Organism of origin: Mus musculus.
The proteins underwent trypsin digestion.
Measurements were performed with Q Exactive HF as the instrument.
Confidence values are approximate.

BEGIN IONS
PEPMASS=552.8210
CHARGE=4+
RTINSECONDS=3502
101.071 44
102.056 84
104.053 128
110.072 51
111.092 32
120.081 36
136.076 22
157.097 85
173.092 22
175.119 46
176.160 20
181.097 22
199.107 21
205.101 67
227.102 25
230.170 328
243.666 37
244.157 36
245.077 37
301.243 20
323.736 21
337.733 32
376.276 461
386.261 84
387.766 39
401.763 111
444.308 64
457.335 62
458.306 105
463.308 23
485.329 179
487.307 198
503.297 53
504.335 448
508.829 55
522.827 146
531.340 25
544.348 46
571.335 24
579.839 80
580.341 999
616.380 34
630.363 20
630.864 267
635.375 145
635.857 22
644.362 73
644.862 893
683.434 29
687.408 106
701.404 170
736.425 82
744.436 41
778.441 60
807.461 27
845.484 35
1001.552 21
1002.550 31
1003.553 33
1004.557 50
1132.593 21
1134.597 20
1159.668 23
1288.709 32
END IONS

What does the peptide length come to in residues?
Peptide length = 13 residues.

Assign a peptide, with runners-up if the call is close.
(tmt)-SK(tmt)QLEDELATMQK(tmt)
Confidence: 99%

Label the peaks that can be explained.
101.071 imm(Q), 102.056 imm(E), 104.053 imm(M), 173.092 int. AT, 230.170 whole tag, 244.157 y2-NH3 2+, 245.077 int. ED, 337.733 b2 2+, 376.276 y1, 401.763 b3 2+, 458.306 b4 2+, 487.307 y2-NH3, 504.335 y2, 522.827 b5 2+, 571.335 b6-H2O 2+, 580.341 b6 2+, 635.375 y3, 635.857 b7-H2O 2+, 644.862 b7 2+, 701.404 b8 2+, 736.425 y4, 778.441 b10-H2O 2+, 807.461 y5, 1159.668 b6, 1288.709 b7
Probable co-eluting peptide: (tmt)-VGVPTETGALTLNR (3+), giving 175.119 y1, 386.261 b2, 485.329 b3, 503.297 y4, 616.380 y5, 683.434 b5, 744.436 y7, 845.484 y8